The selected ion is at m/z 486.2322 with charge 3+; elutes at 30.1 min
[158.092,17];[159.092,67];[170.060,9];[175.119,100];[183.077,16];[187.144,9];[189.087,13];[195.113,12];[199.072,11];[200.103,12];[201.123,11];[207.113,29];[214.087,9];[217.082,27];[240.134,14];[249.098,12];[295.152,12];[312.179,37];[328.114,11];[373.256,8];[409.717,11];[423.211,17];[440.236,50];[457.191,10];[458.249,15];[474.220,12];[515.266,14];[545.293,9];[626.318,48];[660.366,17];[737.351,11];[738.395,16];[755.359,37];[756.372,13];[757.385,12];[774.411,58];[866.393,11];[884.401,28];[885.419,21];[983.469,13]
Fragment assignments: 175.119 y1, 159.092 imm(W), 440.236 y3, 626.318 y4, 755.359 y5, 312.179 y2, 884.401 y6, 217.082 int. ES, 423.211 y3-NH3, 158.092 y1-NH3, 240.134 b2-H2O, 189.087 int. ES-CO, 983.469 y7, 295.152 y2-NH3, 474.220 b4, 737.351 y5-H2O, 866.393 y6-H2O, 199.072 int. ES-H2O, 457.191 b4-NH3
Leading candidate: KESEVEEWQHR, very strong
Mods: none | Calculated mass: 1455.6743 Da | Precursor error: +0.4 ppm | Share of listed intensity explained: 62% | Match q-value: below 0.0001 | Species: Equus caballus | Order taken from the database: K1-E4

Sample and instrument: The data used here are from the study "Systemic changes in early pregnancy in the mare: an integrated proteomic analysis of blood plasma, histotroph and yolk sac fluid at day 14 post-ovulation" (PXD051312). The sample was prepared from Equus caballus. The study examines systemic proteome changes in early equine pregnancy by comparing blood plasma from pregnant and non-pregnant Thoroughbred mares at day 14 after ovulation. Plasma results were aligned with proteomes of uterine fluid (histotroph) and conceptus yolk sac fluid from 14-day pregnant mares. enzyme=trypsin. Precursors were fragmented using HCD.